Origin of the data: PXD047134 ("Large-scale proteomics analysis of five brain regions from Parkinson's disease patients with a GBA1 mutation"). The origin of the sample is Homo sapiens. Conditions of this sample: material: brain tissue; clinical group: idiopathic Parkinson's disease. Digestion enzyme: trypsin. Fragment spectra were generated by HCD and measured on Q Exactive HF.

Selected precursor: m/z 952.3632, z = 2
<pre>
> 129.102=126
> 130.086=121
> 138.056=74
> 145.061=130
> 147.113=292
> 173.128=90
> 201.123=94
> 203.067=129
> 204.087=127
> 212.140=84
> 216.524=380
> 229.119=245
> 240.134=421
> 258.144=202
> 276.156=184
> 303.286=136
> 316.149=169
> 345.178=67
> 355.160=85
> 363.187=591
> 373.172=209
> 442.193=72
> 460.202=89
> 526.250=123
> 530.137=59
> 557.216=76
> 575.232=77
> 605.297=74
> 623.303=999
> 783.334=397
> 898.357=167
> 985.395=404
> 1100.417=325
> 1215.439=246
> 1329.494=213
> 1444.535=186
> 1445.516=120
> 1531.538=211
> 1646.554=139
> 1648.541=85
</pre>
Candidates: {"GSLDSDNDDSDC(cam)PYSEK": "almost certain"}
PTMs: carbamidomethylation on C12
Molecular formula: C74H110N20O37S
Intensity explained: 87%
Backbone bonds with an ion: 15 of 16
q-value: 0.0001
Observed mass: 1902.712 Da
Annotation: 129.102 -> y1-H2O, 130.086 -> y1-NH3, 145.061 -> b2, 147.113 -> y1, 173.128 -> internal-SL-CO, 201.123 -> internal-SL, 203.067 -> internal-DS, 229.119 -> internal-LD, 240.134 -> b3-H2O, 258.144 -> b3, 276.156 -> y2, 316.149 -> internal-SLD, 345.178 -> y3-H2O, 355.160 -> b4-H2O, 363.187 -> y3, 373.172 -> b4, 442.193 -> b5-H2O, 460.202 -> b5, 526.250 -> y4, 557.216 -> b6-H2O, 575.232 -> b6, 605.297 -> y5-H2O, 623.303 -> y5, 783.334 -> y6, 898.357 -> y7, 985.395 -> y8, 1100.417 -> y9, 1215.439 -> y10, 1329.494 -> y11, 1444.535 -> y12, 1531.538 -> y13, 1646.554 -> y14